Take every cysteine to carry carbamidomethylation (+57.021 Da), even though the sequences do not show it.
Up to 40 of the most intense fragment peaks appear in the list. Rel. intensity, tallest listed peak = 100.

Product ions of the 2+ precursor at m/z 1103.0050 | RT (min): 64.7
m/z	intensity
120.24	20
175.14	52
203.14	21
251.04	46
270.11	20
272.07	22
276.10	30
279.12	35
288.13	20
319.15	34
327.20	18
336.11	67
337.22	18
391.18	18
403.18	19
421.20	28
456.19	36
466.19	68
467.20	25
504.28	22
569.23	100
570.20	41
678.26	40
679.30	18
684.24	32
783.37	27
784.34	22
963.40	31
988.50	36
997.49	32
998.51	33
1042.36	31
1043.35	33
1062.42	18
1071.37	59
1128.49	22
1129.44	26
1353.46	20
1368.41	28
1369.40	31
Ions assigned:
mz,ion
175.14,y1+ +R
319.15,y3+ +GS
456.19,y4+ +H
569.23,y5+ +L
684.24,y6+ +D
783.37,y7+ +V
997.49,y9+ +TI
288.13,b3+ +TDA
270.11,b3-H2O+
327.20,b4-H2O+
1043.35,b10-H2O+
570.20,y5+ iso1
Top candidate: TDAGMFDVSHM[+15.9949]TIVDLHGSR
Chance of being right: 50%
Also possible: TDAGM[+15.9949]FDVSHMTIVDLHGSR - 40%

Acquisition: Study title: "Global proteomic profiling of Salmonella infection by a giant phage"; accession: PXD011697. Sample from Salmonella phage SPN3US. The sample: material: cells; medium: M9CA medium with glucose. Proteolytic enzyme: trypsin. Analysis was carried out on Orbitrap Fusion Lumos. Expect fragment mass errors of up to 0.5 m/z.